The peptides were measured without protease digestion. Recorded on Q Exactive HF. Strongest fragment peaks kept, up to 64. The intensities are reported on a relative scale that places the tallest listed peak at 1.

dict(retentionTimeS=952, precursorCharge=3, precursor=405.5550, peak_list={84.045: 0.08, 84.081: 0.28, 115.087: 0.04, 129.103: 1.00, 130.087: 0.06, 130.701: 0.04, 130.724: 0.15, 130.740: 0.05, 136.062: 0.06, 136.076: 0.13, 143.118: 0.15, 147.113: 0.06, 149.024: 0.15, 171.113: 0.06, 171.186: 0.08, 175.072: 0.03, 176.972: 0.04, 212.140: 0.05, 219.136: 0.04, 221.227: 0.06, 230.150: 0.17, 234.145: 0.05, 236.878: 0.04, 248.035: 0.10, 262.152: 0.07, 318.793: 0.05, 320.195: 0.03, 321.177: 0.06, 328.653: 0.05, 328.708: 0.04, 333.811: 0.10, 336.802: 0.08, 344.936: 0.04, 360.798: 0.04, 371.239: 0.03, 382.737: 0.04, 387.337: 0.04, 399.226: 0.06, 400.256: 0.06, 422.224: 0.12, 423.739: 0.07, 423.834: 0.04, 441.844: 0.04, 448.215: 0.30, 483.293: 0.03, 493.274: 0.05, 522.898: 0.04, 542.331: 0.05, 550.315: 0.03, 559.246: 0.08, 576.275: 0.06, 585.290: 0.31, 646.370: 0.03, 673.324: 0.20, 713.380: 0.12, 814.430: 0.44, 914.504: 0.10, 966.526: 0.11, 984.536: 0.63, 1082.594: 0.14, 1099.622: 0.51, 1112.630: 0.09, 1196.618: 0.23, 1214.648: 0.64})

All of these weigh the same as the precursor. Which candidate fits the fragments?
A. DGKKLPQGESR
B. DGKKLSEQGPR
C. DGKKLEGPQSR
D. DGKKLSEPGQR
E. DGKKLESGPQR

Candidate A: DGKKLPQGESR.

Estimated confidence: secure, 99%
Peak labels:
84.045: Imm-E-H2O
84.081: Imm-K-NH3
262.152: y(2)
320.195: b(6)++
328.653: y(6)-NH3++
448.215: y(4)
542.331: b(5)
550.315: y(10)++
559.246: y(5)-NH3
576.275: y(5)
673.324: y(6)
914.504: y(8)
1082.594: y(10)-NH3
1099.622: y(10)
1214.648: precursor